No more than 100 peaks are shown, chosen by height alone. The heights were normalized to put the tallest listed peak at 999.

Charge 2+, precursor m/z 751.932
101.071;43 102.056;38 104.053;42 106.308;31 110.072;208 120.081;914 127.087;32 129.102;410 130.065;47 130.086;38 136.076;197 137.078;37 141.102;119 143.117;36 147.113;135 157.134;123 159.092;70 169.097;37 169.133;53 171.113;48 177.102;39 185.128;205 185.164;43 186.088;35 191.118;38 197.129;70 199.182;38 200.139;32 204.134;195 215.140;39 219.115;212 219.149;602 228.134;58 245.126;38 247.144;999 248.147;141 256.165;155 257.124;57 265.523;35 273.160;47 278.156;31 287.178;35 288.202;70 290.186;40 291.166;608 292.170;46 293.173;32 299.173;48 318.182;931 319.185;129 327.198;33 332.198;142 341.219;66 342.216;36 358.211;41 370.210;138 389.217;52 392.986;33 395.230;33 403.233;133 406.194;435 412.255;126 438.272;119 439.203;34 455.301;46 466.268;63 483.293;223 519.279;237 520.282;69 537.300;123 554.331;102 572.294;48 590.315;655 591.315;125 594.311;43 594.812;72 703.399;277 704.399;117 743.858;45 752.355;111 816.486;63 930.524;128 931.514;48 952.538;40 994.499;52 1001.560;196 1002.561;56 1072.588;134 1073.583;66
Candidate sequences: unassigned
Observed mass: 1501.849 Da

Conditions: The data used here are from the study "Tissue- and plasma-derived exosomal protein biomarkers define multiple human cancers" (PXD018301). Species listed for the study: Homo sapiens and Mus musculus. Recorded for this sample: material: exosomes from cell culture supernatant; extract: sequential ultracentrifugation, tryptic digest. The enzyme used for digestion was trypsin. These are HCD spectra.